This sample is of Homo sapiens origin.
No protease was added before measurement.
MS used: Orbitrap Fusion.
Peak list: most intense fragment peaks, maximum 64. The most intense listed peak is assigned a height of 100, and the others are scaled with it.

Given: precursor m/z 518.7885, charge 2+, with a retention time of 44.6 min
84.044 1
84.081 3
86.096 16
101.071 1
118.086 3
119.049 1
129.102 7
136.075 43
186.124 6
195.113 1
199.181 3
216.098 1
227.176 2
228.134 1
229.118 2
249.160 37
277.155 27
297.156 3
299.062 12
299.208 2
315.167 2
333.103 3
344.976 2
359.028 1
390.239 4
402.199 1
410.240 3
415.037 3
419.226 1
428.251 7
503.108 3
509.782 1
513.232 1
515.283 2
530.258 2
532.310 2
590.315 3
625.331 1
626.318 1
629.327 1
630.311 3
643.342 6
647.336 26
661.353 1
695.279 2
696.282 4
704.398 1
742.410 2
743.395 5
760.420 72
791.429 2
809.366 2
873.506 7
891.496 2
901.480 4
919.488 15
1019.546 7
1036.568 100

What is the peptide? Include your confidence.
YLIGKESQV
How sure: very strong
Other contenders: none

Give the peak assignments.
imm(E-18) 84.044 | imm(K-17) 84.081 | imm(L/I) 86.096 | imm(Q) 101.071 | y1 118.086 | imm(Y) 136.075 | GK internal 186.124 | LI-28 internal 199.181 | SQ internal 216.098 | LI internal 227.176 | y2-18 228.134 | y2-17 229.118 | a2 249.160 | b2 277.155 | IGK internal 299.208 | y3-18 315.167 | b3 390.239 | GKES internal 402.199 | y8-18^2+ 428.251 | p-18^2+ 509.782 | y5 590.315 | y6-18 629.327 | y6-17 630.311 | y6 647.336 | b6 704.398 | y7-18 742.410 | y7-17 743.395 | y7 760.420 | b7 791.429 | y8 873.506 | a8 891.496 | b8-18 901.480 | b8 919.488 | p 1036.568

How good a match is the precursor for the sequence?
Calculation gives m/z 518.7873, hence an error of +2.3 ppm.

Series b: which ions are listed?
b2, b3, b6, b7 and b8.

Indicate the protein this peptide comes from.
E3 ubiquitin-protein ligase TRIM36 (TRIM36, Q9NQ86), residues 266 to 274.

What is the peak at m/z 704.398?
m/z 704.398: b6, the first 6 residues (YLIGKE), charge 1+.